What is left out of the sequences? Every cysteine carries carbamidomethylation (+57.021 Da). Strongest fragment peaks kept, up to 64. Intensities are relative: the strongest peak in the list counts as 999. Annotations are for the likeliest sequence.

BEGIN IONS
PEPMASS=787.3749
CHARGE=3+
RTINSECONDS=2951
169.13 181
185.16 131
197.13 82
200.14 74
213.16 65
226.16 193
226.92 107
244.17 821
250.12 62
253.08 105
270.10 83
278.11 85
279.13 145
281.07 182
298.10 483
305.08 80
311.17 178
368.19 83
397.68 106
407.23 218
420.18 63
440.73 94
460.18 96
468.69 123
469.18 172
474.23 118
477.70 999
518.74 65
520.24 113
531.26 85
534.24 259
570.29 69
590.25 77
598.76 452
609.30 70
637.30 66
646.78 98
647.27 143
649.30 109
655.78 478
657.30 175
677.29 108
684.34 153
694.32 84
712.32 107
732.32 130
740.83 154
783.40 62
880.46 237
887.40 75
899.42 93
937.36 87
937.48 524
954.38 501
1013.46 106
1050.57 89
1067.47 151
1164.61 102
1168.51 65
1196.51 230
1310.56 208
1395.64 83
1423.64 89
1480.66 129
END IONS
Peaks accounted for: 169.13: internal PV-CO | 197.13: internal PV | 226.16: y2-H2O | 244.17: y2 | 250.12: internal NY-CO | 270.10: a2 | 278.11: internal NY | 298.10: b2 | 311.17: internal PVN | 368.19: internal GPVN | 407.23: y3 | 420.18: b7++ | 440.73: y7++ | 468.69: b8-H2O++ | 469.18: b8-NH3++ | 474.23: internal PVNY | 477.70: b8++ | 534.24: b9++ | 570.29: y4 | 590.25: b10-NH3++ | 598.76: b10++ | 637.30: internal PVNYY | 646.78: b11-H2O++ | 647.27: b11-NH3++ | 655.78: b11++ | 684.34: y5 | 712.32: b12++ | 732.32: b13-NH3++ | 740.83: b13++ | 783.40: y6 | 880.46: y7 | 887.40: b16-NH3++ | 937.36: b8-NH3 | 937.48: y8 | 954.38: b8 | 1050.57: y9 | 1067.47: b9 | 1164.61: y10 | 1168.51: a10 | 1196.51: b10 | 1310.56: b11 | 1395.64: a12 | 1423.64: b12 | 1480.66: b13
Best candidate: CHGERQADIENLGPVNYYPK [secure, 99%]
Mass error: +0.6 ppm
Protein: Na+/K+ ATPase beta subunit (A4LAB0)
Neutral mass: 2359.103 Da
Residues whose order the peaks leave open: C1-H2, G3-A7, P19-K20

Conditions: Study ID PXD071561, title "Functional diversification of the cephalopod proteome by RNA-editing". In terms of species, the sample is from Doryteuthis pealeii. Proteolysis: trypsin. Instrument used: Orbitrap Exploris 480. Fragmentation used: HCD.